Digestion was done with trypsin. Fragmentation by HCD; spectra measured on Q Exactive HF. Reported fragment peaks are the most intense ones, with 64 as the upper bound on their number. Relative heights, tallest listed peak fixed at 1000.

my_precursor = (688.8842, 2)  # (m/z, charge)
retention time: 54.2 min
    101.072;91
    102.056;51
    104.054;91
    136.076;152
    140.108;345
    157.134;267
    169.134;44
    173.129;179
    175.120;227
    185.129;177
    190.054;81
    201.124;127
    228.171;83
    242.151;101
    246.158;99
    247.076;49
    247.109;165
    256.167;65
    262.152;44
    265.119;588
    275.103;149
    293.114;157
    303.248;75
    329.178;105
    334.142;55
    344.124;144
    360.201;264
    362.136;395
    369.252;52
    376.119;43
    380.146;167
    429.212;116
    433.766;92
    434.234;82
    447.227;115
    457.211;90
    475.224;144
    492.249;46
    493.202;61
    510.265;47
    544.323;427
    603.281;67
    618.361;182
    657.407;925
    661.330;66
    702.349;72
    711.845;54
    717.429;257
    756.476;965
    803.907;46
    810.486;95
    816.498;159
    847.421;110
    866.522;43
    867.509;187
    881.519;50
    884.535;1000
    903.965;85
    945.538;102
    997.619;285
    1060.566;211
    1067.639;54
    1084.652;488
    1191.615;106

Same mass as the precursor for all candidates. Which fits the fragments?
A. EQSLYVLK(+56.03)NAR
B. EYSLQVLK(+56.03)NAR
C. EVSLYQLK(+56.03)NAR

EYSLQVLK(+56.03)NAR, listed as B. Per candidate, the matched b and y ions number 6 for A, 11 for B and 5 for C.

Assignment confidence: fairly high, 90%
Peak annotations: [(884.535, "y7"), (756.476, "y6"), (657.407, "y5"), (265.119, "a2"), (1084.652, "y9"), (544.323, "y4"), (362.136, "b3-H2O"), (997.619, "y8"), (360.201, "y3"), (175.120, "y1"), (867.509, "y7-NH3"), (173.129, "SL-CO internal"), (380.146, "b3"), (293.114, "b2"), (136.076, "Y immonium"), (275.103, "b2-H2O"), (475.224, "b4-H2O"), (201.124, "SL internal"), (242.151, "LQ internal"), (246.158, "y2"), (101.072, "Q immonium"), (702.349, "b6-H2O"), (603.281, "b5-H2O"), (102.056, "a1"), (492.249, "YSLQ internal")]